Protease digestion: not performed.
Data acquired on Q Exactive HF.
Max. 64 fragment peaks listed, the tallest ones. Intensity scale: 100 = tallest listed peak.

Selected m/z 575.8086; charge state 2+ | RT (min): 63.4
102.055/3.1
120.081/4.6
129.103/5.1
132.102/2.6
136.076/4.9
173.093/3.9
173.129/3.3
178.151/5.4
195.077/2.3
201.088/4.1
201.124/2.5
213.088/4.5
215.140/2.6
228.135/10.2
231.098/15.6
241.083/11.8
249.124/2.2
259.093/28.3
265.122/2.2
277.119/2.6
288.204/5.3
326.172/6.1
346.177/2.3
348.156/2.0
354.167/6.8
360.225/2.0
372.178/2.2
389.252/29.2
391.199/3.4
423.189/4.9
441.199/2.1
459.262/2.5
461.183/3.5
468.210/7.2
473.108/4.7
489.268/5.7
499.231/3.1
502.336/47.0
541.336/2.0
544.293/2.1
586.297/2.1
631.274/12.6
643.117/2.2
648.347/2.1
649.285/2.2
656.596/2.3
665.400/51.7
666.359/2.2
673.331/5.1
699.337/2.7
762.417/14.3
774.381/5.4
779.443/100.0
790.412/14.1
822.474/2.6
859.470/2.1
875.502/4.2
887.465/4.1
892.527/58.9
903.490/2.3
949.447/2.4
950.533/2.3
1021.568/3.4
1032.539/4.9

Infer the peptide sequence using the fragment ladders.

The precursor ion (m/z 575.8086, charge 2+) has a neutral mass of 1149.603 Da.

y ions read from the C-terminal end; the starting point is water plus a proton (19.018):
y1 132.102: +113.084 = L/I
y2 288.204: +156.102 = R
y3 389.252: +101.048 = T
y4 502.336: +113.084 = L/I
y5 665.400: +163.064 = Y
y6 779.443: +114.043 = N
y7 892.527: +113.084 = L/I
y8 1021.568: +129.041 = E
The gap from the last y ion to the whole peptide (MH+) is 129.04, which corresponds to E

b series, N-terminal end first, starting from the mass of a proton (1.007):
b2 259.093: +258.086 = a gap consistent with E + E
b3 372.178: +113.085 = L/I
b5 649.285: +277.107 = a gap (could be N + Y, in either order)

The match is EEINYLTRI (calculated mass 1149.603 Da). The steps do not tell L from I, so the letters chosen there are not shown by the ladders.

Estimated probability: 99%
Annotated peaks: {"y1": 132.10, "y2": 288.20, "y3": 389.25, "y4": 502.34, "y5": 665.40, "y6": 779.44, "y7": 892.53, "y8": 1021.57, "b2": 259.09, "b3": 372.18, "b5": 649.29, "y6-NH3": 762.42, "y7-NH3": 875.50, "b2-H2O": 241.08, "b3-H2O": 354.17, "b4-H2O": 468.21, "b5-H2O": 631.27, "a1": 102.06, "a2": 231.10, "LT internal": 215.14, "IN internal": 228.14, "INY internal": 391.20, "Imm-Y": 136.08}